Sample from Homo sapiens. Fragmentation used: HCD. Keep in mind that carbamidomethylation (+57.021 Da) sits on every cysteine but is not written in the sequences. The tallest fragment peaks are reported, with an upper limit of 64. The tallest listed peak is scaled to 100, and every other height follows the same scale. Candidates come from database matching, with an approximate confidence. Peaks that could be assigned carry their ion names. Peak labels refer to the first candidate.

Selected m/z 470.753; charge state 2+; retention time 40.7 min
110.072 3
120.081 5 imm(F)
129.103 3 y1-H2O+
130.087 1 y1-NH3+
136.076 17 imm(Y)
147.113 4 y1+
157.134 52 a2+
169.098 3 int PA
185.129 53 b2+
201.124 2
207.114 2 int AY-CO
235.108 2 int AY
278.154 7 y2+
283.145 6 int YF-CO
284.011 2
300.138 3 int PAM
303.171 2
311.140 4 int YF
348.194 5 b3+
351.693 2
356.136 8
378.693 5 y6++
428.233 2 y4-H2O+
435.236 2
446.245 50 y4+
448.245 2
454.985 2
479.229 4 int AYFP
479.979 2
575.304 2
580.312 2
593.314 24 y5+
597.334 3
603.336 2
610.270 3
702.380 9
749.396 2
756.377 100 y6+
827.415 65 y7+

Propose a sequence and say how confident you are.
1. IAYFPAMK (confidence 0.99)

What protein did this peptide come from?
Nck-associated protein 1 (NCKAP1, Q9Y2A7), residues 805 to 812.